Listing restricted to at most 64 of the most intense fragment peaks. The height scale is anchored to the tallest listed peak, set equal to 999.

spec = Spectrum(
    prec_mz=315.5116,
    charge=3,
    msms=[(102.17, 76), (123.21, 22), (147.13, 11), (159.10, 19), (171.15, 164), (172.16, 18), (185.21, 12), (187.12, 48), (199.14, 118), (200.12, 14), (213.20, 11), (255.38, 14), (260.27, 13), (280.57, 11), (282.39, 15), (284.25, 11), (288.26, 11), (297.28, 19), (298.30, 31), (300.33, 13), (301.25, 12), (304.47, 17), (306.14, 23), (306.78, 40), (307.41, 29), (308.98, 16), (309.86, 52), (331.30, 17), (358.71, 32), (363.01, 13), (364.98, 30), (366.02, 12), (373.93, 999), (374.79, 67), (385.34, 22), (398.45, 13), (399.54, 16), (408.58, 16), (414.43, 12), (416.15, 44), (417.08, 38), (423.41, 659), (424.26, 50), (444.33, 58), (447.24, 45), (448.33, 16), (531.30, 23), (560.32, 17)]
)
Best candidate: VVDALYHK
Confidence: 99%
Explained intensity: 67%; Cleavages seen: 4 of 7; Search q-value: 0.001; Neutral mass: 943.513 Da; Residues whose order the peaks leave open: D3-A4, Y6-K8
Peak labels: 171.15 = a2; 199.14 = b2; 373.93 = y6++; 385.34 = b4; 423.41 = y7++; 447.24 = y3; 448.33 = y3 isotope

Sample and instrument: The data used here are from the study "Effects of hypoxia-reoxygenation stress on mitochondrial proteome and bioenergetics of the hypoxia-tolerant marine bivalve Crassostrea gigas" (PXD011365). The sample was obtained from Magallana gigas. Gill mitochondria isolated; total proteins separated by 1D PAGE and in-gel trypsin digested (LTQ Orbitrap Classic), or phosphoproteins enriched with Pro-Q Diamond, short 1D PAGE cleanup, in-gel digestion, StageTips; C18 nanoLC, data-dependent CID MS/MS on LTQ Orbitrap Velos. Conditions of this sample: material: gill mitochondria; extract: phosphoprotein-enriched mitochondrial proteins. Proteolytic enzyme: trypsin. Expect fragment mass errors of up to 0.5 m/z.